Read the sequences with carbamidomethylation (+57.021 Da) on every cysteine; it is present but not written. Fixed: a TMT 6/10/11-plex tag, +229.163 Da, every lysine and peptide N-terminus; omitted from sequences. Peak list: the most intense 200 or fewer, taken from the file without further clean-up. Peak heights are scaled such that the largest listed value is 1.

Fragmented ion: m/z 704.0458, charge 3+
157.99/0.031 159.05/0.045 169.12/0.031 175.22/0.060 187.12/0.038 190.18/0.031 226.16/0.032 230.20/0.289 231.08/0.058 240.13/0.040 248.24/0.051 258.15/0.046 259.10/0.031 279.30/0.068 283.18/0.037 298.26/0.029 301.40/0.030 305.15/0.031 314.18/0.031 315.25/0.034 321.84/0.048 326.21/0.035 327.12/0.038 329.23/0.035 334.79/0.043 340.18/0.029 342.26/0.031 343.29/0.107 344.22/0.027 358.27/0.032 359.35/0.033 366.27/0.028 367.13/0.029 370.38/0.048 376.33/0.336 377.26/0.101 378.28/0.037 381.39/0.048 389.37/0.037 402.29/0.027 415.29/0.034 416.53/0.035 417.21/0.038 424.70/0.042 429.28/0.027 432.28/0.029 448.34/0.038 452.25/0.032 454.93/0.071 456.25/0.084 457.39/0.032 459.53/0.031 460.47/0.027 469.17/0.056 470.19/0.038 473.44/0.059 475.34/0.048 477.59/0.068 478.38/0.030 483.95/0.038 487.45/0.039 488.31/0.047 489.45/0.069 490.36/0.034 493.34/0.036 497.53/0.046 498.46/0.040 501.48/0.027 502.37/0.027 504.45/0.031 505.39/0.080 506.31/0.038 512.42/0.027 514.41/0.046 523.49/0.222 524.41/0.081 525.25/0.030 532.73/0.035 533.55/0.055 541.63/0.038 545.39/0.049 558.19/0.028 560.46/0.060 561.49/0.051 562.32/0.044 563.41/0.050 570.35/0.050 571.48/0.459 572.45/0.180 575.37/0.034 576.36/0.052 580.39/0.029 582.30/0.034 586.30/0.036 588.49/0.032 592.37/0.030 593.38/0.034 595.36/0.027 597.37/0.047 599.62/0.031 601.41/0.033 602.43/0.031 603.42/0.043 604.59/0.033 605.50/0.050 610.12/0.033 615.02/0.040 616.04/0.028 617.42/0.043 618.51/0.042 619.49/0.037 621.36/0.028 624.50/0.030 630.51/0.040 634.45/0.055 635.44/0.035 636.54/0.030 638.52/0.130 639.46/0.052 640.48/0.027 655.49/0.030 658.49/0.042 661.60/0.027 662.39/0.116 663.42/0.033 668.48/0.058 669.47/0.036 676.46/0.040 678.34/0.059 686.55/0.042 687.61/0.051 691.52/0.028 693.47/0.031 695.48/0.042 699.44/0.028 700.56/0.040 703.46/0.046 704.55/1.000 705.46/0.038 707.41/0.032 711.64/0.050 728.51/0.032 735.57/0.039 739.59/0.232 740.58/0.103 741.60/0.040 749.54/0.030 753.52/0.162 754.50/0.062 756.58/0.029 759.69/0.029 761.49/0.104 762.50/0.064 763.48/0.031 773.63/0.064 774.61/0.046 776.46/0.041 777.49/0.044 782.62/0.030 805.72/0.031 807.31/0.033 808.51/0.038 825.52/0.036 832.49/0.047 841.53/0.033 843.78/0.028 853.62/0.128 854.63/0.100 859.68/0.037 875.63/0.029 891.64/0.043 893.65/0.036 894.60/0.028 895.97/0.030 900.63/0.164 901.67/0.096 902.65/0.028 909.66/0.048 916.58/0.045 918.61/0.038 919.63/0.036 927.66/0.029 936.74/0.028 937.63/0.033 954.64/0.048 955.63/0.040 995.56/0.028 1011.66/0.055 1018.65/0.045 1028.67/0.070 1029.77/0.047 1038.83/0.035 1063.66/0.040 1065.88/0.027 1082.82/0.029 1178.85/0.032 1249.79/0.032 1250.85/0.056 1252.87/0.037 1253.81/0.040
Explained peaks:
376.33,y1
523.49,y2
638.52,y3
753.52,y4
900.63,y5
1028.67,y6
686.55,y9^2
343.29,b1
571.48,b3
668.48,b4
739.59,b5
853.62,b6
954.64,b7
1082.82,b8
1011.66,y6-NH3
377.26,y1 13C
524.41,y2 13C
572.45,b3 13C
639.46,y3 13C
740.58,b5 13C
754.50,y4 13C
901.67,y5 13C
1029.77,y6 13C
Candidates, best first:
1. LLDPANTQQFDDFK 99%
Modified residues: only the fixed ones
Share of listed intensity explained: 26%
Protein match: GATOR2 complex protein WDR59 (WDR59, Q6PJI9)
Species: Homo sapiens
Residues whose order the peaks leave open: L2-D3

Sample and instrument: Source organism: Homo sapiens. Digestion: trypsin. Instrument: Orbitrap Fusion (fragmentation by HCD). Fragment tolerance: 0.5 m/z.